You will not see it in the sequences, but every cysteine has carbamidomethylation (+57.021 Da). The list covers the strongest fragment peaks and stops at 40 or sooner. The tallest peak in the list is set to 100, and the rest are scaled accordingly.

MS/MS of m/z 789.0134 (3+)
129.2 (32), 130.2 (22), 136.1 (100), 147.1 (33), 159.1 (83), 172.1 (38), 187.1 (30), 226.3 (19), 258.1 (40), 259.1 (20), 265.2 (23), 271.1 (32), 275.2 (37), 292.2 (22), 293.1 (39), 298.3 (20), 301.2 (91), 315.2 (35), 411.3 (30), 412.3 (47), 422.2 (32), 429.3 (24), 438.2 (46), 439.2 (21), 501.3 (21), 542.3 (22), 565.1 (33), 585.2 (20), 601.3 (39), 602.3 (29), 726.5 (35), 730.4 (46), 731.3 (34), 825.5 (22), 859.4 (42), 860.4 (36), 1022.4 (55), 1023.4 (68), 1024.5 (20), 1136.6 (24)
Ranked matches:
* GEWQNDVGDASAIYEEYYQK, 90%
Calculated mass: 2364.0182 Da; Intensity explained: 45%; Bond coverage: 9 of 19; Measured neutral mass: 2364.018 Da; Residues whose order the peaks leave open: G1-E2, W3-Q4, N5-I13
Ions assigned: {"136.1": "imm. Y", "301.2": "y4^2+", "159.1": "imm. W", "1022.4": "y7", "438.2": "y3", "730.4": "y5", "859.4": "y6", "601.3": "y4", "275.2": "y2", "147.1": "y1", "129.2": "y1-18", "187.1": "b2", "501.3": "b4"}

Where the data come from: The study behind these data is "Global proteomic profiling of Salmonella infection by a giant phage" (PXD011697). The biological source of the sample is Salmonella phage SPN3US. Sample details: material: cells; medium: M9CA medium with glucose. The proteins were cleaved with trypsin. Analysis was carried out on Orbitrap Fusion Lumos. Fragments were measured at unit resolution, so match them within 0.5 m/z.